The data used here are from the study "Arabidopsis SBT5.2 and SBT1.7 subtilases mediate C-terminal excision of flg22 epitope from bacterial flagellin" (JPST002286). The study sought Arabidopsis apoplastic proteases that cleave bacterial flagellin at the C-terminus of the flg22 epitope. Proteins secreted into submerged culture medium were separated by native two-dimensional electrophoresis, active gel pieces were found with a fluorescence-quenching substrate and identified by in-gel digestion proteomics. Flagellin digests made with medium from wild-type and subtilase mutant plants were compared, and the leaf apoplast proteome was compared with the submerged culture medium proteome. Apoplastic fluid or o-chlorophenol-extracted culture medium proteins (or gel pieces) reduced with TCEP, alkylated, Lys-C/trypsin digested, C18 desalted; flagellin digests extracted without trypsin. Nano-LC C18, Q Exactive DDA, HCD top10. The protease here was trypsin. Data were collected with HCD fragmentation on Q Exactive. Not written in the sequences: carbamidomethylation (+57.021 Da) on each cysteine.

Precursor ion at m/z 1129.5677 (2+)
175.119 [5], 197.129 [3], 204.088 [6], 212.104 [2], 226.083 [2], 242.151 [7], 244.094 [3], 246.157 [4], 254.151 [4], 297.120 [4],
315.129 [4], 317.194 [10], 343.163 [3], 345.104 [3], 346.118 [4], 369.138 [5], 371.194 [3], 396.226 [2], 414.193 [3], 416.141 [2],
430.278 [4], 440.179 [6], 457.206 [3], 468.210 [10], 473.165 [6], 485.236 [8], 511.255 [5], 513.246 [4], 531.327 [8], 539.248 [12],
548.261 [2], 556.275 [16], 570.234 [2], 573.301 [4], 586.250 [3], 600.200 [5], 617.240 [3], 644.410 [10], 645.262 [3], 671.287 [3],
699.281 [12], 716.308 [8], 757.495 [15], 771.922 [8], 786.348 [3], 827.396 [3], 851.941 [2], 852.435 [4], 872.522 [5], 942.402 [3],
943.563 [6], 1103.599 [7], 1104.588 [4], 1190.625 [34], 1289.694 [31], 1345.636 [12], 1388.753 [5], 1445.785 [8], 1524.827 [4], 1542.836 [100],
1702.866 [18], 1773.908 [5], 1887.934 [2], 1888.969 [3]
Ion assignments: 175.119 y1+; 226.083 int(EN-H2O); 242.151 b3+; 244.094 int(EN); 246.157 y2+; 254.151 int(PGV); 297.120 int(ENA-H2O); 315.129 int(ENA); 317.194 y3+; 343.163 int(VEN); 346.118 int(NAC); 371.194 b4+; 430.278 y4+; 468.210 b5-NH3+; 485.236 b5+; 531.327 y5+; 539.248 b6-NH3+; 556.275 b6+; 644.410 y6+; 699.281 b7-NH3+; 716.308 b7+; 757.495 y7+; 771.922 y15++; 851.941 y16++; 852.435 y16++ M+1; 872.522 y8+; 943.563 y9+; 1103.599 y10+; 1190.625 y11+; 1289.694 y12+; 1388.753 y13+; 1445.785 y14+; 1524.827 y15-H2O+; 1542.836 y15+; 1702.866 y16+; 1773.908 y17+; 1887.934 y18+
Top hit: AAVENACPGVVSCADILTLAAR
Estimated probability: 99%
Modifications: only the fixed ones; Theoretical neutral mass: 2257.1195 Da; Backbone bonds with an ion: 19 of 21; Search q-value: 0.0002; Precursor neutral mass: 2257.121 Da